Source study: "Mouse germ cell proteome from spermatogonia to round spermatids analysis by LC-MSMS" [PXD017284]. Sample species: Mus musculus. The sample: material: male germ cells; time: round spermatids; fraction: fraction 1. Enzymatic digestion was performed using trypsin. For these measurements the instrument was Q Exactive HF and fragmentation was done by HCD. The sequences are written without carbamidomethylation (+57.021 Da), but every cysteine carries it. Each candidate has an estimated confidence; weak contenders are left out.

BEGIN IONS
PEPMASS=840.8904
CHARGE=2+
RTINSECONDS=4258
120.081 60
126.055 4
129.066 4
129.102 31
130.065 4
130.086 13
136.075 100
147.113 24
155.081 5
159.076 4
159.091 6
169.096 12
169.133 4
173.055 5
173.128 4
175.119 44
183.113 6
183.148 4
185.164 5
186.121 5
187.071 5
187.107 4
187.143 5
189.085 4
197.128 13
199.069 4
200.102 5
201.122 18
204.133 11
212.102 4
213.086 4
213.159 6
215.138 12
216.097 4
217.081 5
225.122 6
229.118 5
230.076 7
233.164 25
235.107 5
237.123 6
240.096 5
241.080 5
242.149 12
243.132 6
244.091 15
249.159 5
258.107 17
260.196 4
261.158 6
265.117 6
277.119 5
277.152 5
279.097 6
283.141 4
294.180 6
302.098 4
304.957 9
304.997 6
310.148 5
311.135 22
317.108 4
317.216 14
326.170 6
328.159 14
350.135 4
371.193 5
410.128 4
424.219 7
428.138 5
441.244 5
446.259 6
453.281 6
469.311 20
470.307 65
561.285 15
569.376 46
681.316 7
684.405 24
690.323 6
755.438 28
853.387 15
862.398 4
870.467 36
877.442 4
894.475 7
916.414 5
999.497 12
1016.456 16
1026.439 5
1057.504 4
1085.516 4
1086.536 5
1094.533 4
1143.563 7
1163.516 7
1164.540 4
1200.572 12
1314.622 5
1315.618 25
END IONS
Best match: FLQEFYYEN(+0.98)ELGK
Chance of being right: 0.99
Source protein: DNA replication licensing factor MCM7 (Mcm7, Q61881) | Measured neutral mass: 1679.766 Da | Stretches of unproven order: F1-L2, Q3-E4
Marked peaks:
immonium Y: 136.075
immonium F: 120.081
y1-H2O: 129.102
a2: 233.164
y1: 147.113
y8: 1016.456
y5: 561.285
y7: 853.387
y3: 317.216
y1-NH3: 130.086
y2: 204.133
y9: 1163.516
y6: 690.323
b2: 261.158
y4: 446.259
internal-LQE: 371.193
y2-H2O: 186.121
y2-NH3: 187.107